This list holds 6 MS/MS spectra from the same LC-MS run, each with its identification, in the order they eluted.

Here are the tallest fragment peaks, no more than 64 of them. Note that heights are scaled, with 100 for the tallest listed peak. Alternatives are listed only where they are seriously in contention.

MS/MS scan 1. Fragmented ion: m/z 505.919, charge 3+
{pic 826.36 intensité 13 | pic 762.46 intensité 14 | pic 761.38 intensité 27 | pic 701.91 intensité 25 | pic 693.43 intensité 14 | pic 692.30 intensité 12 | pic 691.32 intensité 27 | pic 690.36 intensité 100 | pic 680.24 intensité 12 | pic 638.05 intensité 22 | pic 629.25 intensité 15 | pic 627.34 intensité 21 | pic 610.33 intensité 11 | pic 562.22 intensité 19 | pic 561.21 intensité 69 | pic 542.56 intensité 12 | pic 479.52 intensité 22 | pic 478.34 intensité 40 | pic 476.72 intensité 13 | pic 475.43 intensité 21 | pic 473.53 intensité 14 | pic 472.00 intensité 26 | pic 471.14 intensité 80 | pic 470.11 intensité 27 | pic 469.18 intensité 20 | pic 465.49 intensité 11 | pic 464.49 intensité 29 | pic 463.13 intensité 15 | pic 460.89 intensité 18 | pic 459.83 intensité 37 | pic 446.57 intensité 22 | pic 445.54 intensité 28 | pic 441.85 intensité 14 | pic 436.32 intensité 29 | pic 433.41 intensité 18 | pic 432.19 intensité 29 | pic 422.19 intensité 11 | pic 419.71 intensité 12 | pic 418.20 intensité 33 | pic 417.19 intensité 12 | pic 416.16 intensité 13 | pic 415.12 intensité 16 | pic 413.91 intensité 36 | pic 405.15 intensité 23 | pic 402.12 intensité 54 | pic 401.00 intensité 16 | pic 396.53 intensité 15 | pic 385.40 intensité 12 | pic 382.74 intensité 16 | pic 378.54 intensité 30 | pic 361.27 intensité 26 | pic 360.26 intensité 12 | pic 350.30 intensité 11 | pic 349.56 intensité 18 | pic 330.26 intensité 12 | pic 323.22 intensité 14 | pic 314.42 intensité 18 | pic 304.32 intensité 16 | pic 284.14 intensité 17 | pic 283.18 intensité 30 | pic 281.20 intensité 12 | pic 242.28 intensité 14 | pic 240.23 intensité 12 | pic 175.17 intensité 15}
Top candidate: LKEQQQAEEQER
Posterior probability: 99%
Intensity explained: 39%
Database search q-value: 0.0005
From protein: Myosin heavy chain 95F (jar, Q01989)
Species: Drosophila melanogaster
Order taken from the database: E3-Q5
Labelled peaks: 175.17 (y1), 304.32 (y2), 432.19 (y3), 561.21 (y4), 690.36 (y5), 761.38 (y6), 445.54 (y7++), 638.05 (y10++), 701.91 (y11++), 242.28 (b2), 627.34 (b5), 314.42 (b5++), 378.54 (b6++), 826.36 (b7), 413.91 (b7++), 478.34 (b8++), 610.33 (b5-NH3), 562.22 (y4 isotope), 691.32 (y5 isotope), 762.46 (y6 isotope)

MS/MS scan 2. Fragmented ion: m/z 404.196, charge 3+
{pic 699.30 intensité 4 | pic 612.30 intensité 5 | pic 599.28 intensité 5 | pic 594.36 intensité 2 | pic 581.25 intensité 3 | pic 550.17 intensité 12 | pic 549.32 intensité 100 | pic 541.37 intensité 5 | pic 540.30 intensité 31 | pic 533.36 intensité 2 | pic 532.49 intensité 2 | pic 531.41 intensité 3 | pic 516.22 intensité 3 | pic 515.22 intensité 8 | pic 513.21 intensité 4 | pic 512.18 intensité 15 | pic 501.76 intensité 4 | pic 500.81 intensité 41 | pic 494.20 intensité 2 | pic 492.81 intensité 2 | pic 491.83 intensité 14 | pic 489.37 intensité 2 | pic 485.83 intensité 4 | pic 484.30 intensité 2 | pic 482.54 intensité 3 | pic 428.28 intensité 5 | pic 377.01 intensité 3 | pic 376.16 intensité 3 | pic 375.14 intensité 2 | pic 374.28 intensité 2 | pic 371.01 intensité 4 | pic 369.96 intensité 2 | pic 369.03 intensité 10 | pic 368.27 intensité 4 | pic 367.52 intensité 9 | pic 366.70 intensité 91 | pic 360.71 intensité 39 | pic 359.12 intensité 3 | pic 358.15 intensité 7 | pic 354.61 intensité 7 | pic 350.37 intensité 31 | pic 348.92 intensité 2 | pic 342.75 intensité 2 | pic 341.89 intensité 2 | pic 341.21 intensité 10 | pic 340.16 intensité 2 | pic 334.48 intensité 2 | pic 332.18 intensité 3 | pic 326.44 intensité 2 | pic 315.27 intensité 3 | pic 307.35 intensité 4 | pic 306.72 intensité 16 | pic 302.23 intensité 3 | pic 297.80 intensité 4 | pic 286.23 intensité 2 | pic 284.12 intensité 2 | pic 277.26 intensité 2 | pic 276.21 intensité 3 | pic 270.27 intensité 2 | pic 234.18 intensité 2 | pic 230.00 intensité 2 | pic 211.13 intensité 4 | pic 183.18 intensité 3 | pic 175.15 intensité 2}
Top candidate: LPGEDSPSGHSK
Posterior probability: 99%
Intensity explained: 69%
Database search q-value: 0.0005
Order taken from the database: G3-D5, G9-H10, S11-K12
Labelled peaks: 234.18 (y2), 428.28 (y4), 515.22 (y5), 612.30 (y6), 306.72 (y6++), 699.30 (y7), 350.37 (y7++), 500.81 (y10++), 549.32 (y11++), 366.70 (y11+++), 211.13 (b2), 512.18 (b5), 599.28 (b6), 341.21 (y7-H2O++), 491.83 (y10-H2O++), 540.30 (y11-H2O++), 581.25 (b6-H2O), 183.18 (a2), 513.21 (b5 isotope), 516.22 (y5 isotope)

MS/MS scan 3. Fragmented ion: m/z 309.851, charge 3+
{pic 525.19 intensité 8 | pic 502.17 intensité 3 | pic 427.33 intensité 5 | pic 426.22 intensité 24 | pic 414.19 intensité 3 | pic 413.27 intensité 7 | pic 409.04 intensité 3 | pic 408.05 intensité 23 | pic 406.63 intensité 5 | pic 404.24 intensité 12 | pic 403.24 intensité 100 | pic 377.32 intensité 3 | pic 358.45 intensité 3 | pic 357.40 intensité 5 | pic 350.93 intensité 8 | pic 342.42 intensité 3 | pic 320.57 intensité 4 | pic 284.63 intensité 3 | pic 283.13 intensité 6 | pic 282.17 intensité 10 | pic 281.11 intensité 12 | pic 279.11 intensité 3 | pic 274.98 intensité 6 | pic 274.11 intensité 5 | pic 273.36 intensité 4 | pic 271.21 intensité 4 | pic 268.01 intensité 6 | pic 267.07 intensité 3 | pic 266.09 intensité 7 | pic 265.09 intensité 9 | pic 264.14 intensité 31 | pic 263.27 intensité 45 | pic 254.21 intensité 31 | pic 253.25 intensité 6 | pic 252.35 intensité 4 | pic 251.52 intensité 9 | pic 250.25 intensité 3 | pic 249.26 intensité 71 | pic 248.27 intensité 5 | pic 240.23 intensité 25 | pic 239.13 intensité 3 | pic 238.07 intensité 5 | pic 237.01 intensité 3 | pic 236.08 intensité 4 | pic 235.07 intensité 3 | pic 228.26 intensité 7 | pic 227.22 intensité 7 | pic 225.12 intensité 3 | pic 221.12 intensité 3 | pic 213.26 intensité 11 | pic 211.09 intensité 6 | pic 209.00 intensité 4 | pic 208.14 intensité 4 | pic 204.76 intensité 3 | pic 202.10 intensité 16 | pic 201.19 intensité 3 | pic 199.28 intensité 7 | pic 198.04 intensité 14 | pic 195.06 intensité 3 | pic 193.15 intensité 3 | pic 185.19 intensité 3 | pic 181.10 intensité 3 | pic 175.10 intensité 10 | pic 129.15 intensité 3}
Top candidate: ARPTVDIR
Posterior probability: 95%
Intensity explained: 40%
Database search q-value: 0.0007
From protein: Acetyl-CoA carboxylase, isoform A (Acc, A1Z784)
Species: Drosophila melanogaster
Order taken from the database: A1-T4, D6-I7
Labelled peaks: 175.10 (y1), 403.24 (y3), 202.10 (y3++), 251.52 (y4++), 426.22 (b4), 525.19 (b5), 263.27 (b5++), 254.21 (b5-H2O++), 404.24 (y3 isotope), 427.33 (b4 isotope)

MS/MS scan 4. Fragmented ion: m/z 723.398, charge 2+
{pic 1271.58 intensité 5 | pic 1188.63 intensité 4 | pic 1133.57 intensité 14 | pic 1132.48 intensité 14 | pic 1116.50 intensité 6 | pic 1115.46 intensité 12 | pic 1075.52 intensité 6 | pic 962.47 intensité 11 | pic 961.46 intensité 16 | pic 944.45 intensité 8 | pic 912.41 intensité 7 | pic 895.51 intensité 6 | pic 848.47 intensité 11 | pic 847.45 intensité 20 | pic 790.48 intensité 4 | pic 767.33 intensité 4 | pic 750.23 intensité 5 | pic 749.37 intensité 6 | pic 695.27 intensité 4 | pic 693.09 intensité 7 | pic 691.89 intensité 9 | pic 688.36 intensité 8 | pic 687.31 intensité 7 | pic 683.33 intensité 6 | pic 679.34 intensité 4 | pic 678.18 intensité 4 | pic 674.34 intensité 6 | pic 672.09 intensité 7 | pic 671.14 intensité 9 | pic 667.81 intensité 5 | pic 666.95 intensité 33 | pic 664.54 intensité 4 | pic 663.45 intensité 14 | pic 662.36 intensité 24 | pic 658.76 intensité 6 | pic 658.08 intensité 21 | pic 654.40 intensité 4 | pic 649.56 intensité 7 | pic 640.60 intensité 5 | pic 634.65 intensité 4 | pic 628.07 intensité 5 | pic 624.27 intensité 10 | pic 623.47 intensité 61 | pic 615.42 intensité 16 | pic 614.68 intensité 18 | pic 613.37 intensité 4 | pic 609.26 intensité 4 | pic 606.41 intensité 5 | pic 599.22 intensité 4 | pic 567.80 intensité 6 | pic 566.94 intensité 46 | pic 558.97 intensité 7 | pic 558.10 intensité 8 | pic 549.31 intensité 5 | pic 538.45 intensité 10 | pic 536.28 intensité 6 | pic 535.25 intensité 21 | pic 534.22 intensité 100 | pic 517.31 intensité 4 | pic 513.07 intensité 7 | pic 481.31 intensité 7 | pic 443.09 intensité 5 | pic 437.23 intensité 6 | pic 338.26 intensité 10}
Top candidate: ISIGNNGQKPVYR
Posterior probability: 99%
Intensity explained: 62%
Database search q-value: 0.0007
Order taken from the database: none
Labelled peaks: 338.26 (y2), 437.23 (y3), 534.22 (y4), 662.36 (y5), 790.48 (y6), 847.45 (y7), 961.46 (y8), 481.31 (y8++), 1075.52 (y9), 538.45 (y9++), 1132.48 (y10), 566.94 (y10++), 623.47 (y11++), 666.95 (y12++), 599.22 (b6), 912.41 (b9), 1271.58 (b12), 517.31 (y4-NH3), 944.45 (y8-NH3), 1115.46 (y10-NH3), 767.33 (b8-NH3), 895.51 (b9-NH3), 535.25 (y4 isotope), 848.47 (y7 isotope), 962.47 (y8 isotope), 1116.50 (y10-NH3 isotope)

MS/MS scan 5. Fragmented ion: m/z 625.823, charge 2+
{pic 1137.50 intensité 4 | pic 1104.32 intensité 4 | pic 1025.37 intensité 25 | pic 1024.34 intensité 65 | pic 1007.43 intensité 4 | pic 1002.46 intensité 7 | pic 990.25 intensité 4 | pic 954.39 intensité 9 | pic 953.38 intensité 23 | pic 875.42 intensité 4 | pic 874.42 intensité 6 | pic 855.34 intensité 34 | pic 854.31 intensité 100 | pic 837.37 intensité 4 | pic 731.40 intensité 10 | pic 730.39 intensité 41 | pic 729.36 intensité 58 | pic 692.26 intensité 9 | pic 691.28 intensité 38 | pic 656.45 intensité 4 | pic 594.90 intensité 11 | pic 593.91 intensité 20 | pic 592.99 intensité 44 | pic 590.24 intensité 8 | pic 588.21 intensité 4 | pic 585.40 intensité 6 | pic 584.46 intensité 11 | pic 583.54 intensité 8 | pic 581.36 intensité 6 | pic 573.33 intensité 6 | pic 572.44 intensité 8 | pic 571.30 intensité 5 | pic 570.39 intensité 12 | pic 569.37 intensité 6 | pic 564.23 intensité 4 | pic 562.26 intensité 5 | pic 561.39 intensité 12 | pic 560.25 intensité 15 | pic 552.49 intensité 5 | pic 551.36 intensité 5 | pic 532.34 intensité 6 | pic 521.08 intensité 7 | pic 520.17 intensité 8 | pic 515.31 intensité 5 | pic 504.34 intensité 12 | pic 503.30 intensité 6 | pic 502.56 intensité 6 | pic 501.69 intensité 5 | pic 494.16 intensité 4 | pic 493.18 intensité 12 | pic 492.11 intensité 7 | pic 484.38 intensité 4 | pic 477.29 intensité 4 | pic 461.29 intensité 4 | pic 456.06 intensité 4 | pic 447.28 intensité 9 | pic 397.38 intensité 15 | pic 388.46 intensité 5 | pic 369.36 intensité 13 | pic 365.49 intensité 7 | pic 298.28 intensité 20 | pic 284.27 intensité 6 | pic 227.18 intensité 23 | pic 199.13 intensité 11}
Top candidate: ILAVYSNNDNK
Posterior probability: 99%
Intensity explained: 50%
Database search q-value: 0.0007
From protein: Interference hedgehog (ihog, Q9VM64)
Species: Drosophila melanogaster
Order taken from the database: S6-N10
Labelled peaks: 691.28 (y6), 854.31 (y7), 953.38 (y8), 477.29 (y8++), 1024.34 (y9), 1137.50 (y10), 569.37 (y10++), 227.18 (b2), 298.28 (b3), 397.38 (b4), 560.25 (b5), 1104.32 (b10), 837.37 (y7-NH3), 1007.43 (y9-NH3), 199.13 (a2), 369.36 (a4), 532.34 (a5), 692.26 (y6 isotope), 855.34 (y7 isotope), 954.39 (y8 isotope), 1025.37 (y9 isotope)

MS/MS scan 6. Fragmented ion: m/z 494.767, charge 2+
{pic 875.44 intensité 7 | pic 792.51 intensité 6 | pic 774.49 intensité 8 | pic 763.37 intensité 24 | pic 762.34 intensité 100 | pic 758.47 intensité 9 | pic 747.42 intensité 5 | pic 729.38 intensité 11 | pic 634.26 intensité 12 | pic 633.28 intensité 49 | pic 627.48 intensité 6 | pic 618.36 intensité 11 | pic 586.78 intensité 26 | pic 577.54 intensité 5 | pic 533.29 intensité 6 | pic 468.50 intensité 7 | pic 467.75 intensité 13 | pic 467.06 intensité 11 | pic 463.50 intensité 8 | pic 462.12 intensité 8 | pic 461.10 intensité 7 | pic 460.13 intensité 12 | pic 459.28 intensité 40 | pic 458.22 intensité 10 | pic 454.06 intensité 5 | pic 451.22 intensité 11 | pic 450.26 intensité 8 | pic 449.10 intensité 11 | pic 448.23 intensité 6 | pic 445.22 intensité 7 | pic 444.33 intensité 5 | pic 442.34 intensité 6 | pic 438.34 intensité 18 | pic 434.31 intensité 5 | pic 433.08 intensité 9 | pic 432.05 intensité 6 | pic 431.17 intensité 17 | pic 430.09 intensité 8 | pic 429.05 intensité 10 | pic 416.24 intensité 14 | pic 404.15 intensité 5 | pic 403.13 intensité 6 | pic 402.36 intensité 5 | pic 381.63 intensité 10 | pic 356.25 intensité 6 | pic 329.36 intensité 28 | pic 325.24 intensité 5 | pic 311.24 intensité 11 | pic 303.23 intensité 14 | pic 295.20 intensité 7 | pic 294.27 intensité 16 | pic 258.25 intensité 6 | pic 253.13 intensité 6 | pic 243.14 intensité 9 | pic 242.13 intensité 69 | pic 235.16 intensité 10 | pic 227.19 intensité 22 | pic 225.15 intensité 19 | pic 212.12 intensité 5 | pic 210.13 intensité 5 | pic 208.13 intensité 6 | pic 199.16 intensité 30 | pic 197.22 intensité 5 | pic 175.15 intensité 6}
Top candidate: LLEGC(cam)IQR
Posterior probability: 99%
Intensity explained: 36%
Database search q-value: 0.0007
From protein: Transcriptional regulator ATRX homolog (XNP, Q9GQN5)
Species: Drosophila melanogaster
Order taken from the database: G4-C5
Labelled peaks: 175.15 (y1), 303.23 (y2), 416.24 (y3), 633.28 (y5), 762.34 (y6), 381.63 (y6++), 875.44 (y7), 438.34 (y7++), 227.19 (b2), 356.25 (b3), 199.16 (a2), 634.26 (y5 isotope), 763.37 (y6 isotope)

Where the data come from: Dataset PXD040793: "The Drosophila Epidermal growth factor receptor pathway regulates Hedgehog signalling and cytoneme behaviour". Source organism: Drosophila melanogaster. Sample conditions: material: whole larvae; genotype: act-Gal4, Gal80ts > UAS-Ihog-RFP; treatment: RFP-Trap pull-down of Ihog-RFP; time: 18 h transgene expression; extract: RFP-Trap immunoprecipitate. Digestion of the proteins employed trypsin. Fragmentation was carried out by CID, with LTQ Orbitrap Velos as the instrument. The fragment scans are low resolution (about ±0.5 m/z).